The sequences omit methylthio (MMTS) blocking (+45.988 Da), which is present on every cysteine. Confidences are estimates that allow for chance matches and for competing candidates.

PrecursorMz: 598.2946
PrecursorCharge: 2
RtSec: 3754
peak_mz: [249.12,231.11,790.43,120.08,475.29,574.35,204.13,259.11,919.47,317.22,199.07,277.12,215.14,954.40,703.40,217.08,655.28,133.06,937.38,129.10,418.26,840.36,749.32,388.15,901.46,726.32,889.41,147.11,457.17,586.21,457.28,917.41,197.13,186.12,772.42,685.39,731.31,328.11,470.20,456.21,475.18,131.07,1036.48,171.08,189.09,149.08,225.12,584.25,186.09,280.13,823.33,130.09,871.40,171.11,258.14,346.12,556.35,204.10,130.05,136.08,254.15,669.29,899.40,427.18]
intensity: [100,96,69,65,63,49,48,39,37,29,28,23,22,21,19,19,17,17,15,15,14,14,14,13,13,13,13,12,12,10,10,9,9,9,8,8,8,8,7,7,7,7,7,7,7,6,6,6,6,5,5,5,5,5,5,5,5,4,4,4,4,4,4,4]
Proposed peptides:
1) EFESEVGTLGK 99%
Formula: C52H82N12O20 | Monoisotopic mass: 1194.5768 Da | Precursor error: -1.8 ppm | Matched intensity: 68% | Precursor neutral mass: 1194.575 Da | Order not shown by the fragments: E1-F2
Ion assignments:
120.08  immonium F
129.10  y1-H2O
130.09  y1-NH3
147.11  y1
171.11  internal LG
186.12  y2-H2O
189.09  internal ES-CO
197.13  internal TL-H2O
199.07  internal ES-H2O
204.13  y2
215.14  internal TL
217.08  internal ES
249.12  a2
258.14  internal VGT
259.11  b2-H2O
277.12  b2
317.22  y3
328.11  internal ESE-H2O
346.12  internal ESE
388.15  b3-H2O
418.26  y4
457.28  y5-H2O
475.18  b4-H2O
475.29  y5
556.35  y6-H2O
574.35  y6
685.39  y7-H2O
703.40  y7
772.42  y8-H2O
790.43  y8
901.46  y9-H2O
919.47  y9

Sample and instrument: Sample species: Marchantia polymorpha. The enzyme used for digestion was trypsin. Acquired on Orbitrap Exploris 480 with HCD.